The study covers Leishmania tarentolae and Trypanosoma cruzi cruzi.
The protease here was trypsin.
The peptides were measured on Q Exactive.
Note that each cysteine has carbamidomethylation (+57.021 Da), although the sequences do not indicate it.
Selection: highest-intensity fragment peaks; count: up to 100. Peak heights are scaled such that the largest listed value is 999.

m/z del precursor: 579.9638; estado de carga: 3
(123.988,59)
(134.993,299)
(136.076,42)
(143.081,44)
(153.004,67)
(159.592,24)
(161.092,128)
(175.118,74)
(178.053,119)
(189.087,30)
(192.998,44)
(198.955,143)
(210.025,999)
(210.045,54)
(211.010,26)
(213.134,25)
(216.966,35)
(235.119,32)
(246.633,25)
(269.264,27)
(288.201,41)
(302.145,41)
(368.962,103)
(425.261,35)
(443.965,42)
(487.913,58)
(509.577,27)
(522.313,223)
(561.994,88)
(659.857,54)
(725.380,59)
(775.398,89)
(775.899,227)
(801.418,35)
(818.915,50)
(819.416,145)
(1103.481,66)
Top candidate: TSTMERYYALPHLR [99%]
PTMs: none
Calculated monoisotopic mass: 1736.8668 Da
Precursor error: +1.6 ppm
Matched intensity: 22%
Fragment assignments: y4+ (522.313); a2+ (161.092); y12++ (775.398); y1+ (175.118); b9+ (1103.481); y13++ (818.915); imm Y (136.076); y2+ (288.201); y3+ (425.261); b2+ (189.087); y3++ (213.134)